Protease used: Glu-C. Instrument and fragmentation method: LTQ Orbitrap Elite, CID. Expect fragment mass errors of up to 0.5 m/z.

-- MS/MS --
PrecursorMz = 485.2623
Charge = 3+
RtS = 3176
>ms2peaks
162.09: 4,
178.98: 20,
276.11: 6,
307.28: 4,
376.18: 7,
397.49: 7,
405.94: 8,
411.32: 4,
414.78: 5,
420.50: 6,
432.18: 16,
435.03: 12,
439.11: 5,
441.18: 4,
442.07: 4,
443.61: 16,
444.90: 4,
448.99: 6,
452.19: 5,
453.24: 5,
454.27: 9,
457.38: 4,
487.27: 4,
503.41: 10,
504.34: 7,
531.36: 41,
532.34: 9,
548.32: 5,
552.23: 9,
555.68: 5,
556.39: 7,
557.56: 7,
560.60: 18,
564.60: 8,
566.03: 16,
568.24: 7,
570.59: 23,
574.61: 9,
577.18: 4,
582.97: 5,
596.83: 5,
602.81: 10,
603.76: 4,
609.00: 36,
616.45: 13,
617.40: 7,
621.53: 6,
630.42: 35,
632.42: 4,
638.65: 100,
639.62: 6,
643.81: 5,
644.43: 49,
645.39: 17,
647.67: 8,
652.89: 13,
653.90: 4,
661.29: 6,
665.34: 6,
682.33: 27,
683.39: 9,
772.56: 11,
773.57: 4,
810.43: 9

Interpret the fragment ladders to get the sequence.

Given a precursor m/z of 485.2623 and a charge of 3+, the neutral mass equals 1452.765 Da.

y ions read from the C-terminal end; the starting point is water plus a proton (19.018):
y1 178.98: +159.96 = C(+57.02)
y2 307.28: +128.30 = K/Q
y3 454.27: +146.99 = F
y4 568.24: +113.97 = N
y5 682.33: +114.09 = N
y6 810.43: +128.10 = K/Q
MH+ minus the last y ion: 643.34 = a gap, left open

The b series goes from the N-terminus, and its starting value is a proton (1.007):
b? 432.18: +431.17 = a gap, left open
b? 531.36: +99.18 = V
b? 644.43: +113.07 = L/I
b? 772.56: +128.13 = K/Q

Partial sequence: [gap 431.17]VL(K/Q)NNF(K/Q)C[+57.0215]. L is written for L/I.

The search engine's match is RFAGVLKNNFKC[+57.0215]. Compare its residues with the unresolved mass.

- RFAG: calculated 431.228, observed 431.17
Its calculated mass is 1452.766 Da, and the precursor gives 1452.765.

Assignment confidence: 0.99
Ion assignments: 178.98 is y1 +C[+57.0215]; 307.28 is y2 +K; 454.27 is y3 +F; 568.24 is y4 +N; 682.33 is y5 +N; 810.43 is y6 +K; 432.18 is b4; 531.36 is b5 +V; 644.43 is b6 +L; 772.56 is b7 +K; 443.61 is b8 2+ +N; 574.61 is b10 2+ +NF; 638.65 is b11 2+ +K; 665.34 is y5-NH3; 435.03 is b8-H2O 2+; 532.34 is b5 iso1; 645.39 is b6 iso1; 683.39 is y5 iso1; 773.57 is b7 iso1